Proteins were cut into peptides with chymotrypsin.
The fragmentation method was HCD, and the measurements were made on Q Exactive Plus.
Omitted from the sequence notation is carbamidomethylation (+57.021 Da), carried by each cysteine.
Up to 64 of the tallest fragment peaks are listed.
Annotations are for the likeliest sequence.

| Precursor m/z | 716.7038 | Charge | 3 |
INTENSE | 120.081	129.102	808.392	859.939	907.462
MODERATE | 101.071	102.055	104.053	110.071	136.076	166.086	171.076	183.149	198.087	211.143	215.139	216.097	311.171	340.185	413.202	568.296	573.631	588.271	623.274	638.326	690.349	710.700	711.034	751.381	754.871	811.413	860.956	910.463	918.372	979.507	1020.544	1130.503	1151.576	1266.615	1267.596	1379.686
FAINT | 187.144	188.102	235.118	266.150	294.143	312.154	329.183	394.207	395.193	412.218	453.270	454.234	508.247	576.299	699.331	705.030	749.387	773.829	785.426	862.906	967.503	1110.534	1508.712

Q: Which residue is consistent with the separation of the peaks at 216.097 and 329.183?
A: The gap equals 113.086 and corresponds to leucine or isoleucine (L/I), which has a residue mass of 113.084.

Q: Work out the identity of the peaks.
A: 166.086 y1 +F, 508.247 y4 +REG, 623.274 y5 +D, 751.381 y6 +K, 808.392 y7 +G, 907.462 y8 +V, 454.234 y8 2+, 1020.544 y9 +I, 1151.576 y10 +M, 576.299 y10 2+, 1266.615 y11 +D, 1379.686 y12 +I, 690.349 y12 2+, 754.871 y13 2+ +E, 811.413 y14 2+ +I, 859.939 y15 2+ +P, 910.463 y16 2+ +T, 216.097 b2 +QS, 329.183 b3 +I, 198.087 b2-H2O, 311.171 b3-H2O, 312.154 b3-NH3, 412.218 b4-H2O, 413.202 b4-NH3, 979.507 b9-H2O, 1110.534 b10-H2O, 101.071 a1, 188.102 a2, 710.700 parent-H2O 3+, 711.034 parent-NH3 3+, 183.149 PI-CO internal, 187.144 IT-CO internal, 211.143 PI internal, 215.139 IT internal, 340.185 PIE internal, 453.270 PIEI internal, 568.296 PIEID internal, 699.331 PIEIDM internal, 102.055 E immonium, 104.053 M immonium, 120.081 F immonium

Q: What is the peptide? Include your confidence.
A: QSITPIEIDMIVGKDREGF
Assignment confidence: 99%
Also possible: none

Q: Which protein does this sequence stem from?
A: Profilin-2 (PFN2, P35080), residues 41 to 59.

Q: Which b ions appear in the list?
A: b2 and b3.

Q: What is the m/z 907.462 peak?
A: The identity of the m/z 907.462 peak is y8: the last 8 residues (VGKDREGF), charge 1+.